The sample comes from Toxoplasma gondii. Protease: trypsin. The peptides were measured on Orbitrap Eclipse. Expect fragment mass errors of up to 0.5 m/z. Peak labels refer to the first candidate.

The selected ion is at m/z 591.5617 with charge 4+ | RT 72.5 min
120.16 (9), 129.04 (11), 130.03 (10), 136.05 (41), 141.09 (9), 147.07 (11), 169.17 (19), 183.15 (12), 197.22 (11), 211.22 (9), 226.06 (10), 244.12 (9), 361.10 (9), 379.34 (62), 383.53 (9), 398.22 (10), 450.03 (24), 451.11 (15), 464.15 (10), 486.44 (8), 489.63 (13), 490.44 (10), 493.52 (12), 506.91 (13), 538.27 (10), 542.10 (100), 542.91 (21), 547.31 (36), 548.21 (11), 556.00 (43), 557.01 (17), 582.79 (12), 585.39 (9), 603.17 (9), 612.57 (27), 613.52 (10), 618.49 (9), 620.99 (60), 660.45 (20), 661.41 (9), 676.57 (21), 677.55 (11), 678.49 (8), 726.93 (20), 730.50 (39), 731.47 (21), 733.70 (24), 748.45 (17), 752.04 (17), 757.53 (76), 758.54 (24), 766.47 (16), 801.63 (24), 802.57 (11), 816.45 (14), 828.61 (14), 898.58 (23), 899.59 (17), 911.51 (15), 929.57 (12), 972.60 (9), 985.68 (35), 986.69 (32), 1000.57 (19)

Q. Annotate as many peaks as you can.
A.
| m/z | ion |
|---|---|
| 147.07 | y1 +K |
| 730.50 | y6 |
| 801.63 | y7 +A |
| 898.58 | y8 +P |
| 450.03 | y8^2+ |
| 486.44 | b4 |
| 556.00 | b10^2+ |
| 612.57 | b11^2+ +L |
| 676.57 | b12^2+ +Q |
| 733.70 | b13^2+ +N |
| 244.12 | b2 or b4^2+ |
| 136.05 | immonium Y |
| 731.47 | y6 M+1 |
| 802.57 | y7 M+1 |
| 899.59 | y8 M+1 |

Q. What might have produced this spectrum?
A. KDNKGPLEEVLQNPAGYSLYK 99%

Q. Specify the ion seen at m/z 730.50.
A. At m/z 730.50 the ion is y6, which denotes the last 6 residues (GYSLYK), charge 1+.

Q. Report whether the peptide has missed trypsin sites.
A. 2, after K1 and K4.

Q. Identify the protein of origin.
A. Uncharacterized protein (TGME49_275650, S8GTL7), residues 44 to 64.